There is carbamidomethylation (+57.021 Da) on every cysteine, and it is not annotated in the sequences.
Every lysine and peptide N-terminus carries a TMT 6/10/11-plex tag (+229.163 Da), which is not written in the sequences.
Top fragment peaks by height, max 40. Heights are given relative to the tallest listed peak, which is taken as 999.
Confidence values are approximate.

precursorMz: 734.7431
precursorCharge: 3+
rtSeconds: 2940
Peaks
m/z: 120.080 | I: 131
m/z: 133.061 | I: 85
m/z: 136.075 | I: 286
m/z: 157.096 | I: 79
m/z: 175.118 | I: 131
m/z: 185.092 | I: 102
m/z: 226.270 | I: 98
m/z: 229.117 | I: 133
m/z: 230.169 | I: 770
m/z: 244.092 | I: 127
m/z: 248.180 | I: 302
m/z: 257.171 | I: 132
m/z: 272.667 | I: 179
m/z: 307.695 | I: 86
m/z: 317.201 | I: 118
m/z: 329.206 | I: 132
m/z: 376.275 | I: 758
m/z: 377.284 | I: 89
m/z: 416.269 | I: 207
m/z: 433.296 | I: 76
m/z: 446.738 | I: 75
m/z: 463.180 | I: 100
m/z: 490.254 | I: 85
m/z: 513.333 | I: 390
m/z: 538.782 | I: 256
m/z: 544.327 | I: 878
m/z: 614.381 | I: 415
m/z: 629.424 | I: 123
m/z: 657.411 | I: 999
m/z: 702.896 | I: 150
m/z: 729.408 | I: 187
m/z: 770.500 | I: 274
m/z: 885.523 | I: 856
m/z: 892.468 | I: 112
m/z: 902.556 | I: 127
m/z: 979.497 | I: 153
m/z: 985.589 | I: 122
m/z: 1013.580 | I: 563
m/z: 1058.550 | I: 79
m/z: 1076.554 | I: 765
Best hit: SVQLLDQIPSYDTHK - secure
PTMs: only the fixed ones
Molecular formula: C93[13C]8H162N22[15N]2O30
Theoretical neutral mass: 2201.2098 Da
Precursor error: -1.0 ppm
Intensity explained: 85%
Backbone bonds with an ion: 14 of 14
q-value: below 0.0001
From protein: Tuberin (TSC2, P49815)
Protein positions: 1530-1544
Observed mass: 2201.207 Da
Peaks accounted for: 136.08 immonium Y; 157.10 internal PS-CO; 185.09 internal PS; 229.12 internal LD; 230.17 cleaved tag; 244.09 internal DQ; 257.17 y2^2; 307.70 y3^2; 317.20 b1; 376.28 y1; 416.27 b2; 446.74 y5^2; 463.18 internal PSYD; 490.25 y6^2; 513.33 y2; 538.78 y7^2; 544.33 b3; 614.38 y3; 657.41 b4; 729.41 y4; 770.50 b5; 885.52 b6; 892.47 y5; 979.50 y6; 985.59 a7; 1013.58 b7; 1058.55 y7-H2O; 1076.55 y7

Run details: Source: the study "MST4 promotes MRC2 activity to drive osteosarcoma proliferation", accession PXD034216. The sample is from Homo sapiens. Digestion protease: trypsin. Instrument and fragmentation method: Orbitrap Fusion, HCD.